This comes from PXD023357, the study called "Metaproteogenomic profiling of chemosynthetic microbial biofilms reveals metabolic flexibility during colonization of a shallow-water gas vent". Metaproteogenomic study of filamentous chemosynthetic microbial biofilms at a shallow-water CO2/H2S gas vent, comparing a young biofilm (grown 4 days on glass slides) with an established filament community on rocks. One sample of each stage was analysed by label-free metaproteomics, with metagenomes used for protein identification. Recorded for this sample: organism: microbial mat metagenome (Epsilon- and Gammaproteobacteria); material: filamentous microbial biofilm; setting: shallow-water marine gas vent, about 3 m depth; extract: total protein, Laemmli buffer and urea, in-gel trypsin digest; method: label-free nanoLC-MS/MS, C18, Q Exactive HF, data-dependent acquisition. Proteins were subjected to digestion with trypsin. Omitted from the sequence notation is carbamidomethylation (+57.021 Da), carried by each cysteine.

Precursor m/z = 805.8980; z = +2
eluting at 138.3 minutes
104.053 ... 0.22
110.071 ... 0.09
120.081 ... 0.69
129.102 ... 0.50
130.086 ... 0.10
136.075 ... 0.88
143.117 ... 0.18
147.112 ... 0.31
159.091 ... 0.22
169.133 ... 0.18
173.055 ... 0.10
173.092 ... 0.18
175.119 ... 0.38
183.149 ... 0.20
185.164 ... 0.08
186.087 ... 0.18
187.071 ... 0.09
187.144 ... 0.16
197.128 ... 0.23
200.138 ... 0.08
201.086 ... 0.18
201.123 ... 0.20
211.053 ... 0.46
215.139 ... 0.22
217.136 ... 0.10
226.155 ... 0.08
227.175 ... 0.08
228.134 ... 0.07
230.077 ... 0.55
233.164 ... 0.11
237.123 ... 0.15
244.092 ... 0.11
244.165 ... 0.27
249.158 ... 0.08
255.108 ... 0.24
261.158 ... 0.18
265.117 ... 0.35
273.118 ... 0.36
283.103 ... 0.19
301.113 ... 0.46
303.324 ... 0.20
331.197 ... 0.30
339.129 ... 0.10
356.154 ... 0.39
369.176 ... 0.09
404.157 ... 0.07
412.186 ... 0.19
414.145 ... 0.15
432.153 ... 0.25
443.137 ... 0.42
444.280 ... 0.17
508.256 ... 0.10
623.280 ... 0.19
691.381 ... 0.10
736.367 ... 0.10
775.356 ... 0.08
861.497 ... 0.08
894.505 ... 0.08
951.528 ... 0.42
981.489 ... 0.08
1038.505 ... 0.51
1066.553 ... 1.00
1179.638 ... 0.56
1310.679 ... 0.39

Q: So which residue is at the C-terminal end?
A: Lysine, written K.

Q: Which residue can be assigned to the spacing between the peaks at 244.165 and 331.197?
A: The residue matching the gap of 87.032 is serine (S), residue mass 87.032.

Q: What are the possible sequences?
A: GDGAMIN(deam)GGFFVLSPK, near certain, 99%

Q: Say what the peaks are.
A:
104.053 → imm M
120.081 → imm F
129.102 → y1-H2O
130.086 → y1-NH3
147.112 → y1
173.055 → b2
201.123 → int(LS)
226.155 → y2-H2O
230.077 → b3
244.092 → int(DGA)
244.165 → y2
273.118 → a4
283.103 → b4-H2O
301.113 → b4
331.197 → y3
404.157 → a5
414.145 → b5-H2O
432.153 → b5
444.280 → y4
894.505 → y8
951.528 → y9
1066.553 → y10
1179.638 → y11
1310.679 → y12

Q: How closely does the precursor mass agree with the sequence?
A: Error +0.3 ppm vs. calculated m/z 805.8978.

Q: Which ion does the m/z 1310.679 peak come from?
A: At m/z 1310.679: y12, corresponding to the last 12 residues (MINGGFFVLSPK), charge 1+.

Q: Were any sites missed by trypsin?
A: None were missed.

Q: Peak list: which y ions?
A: y1, y2, y3, y4, y8, y9, y10, y11 and y12.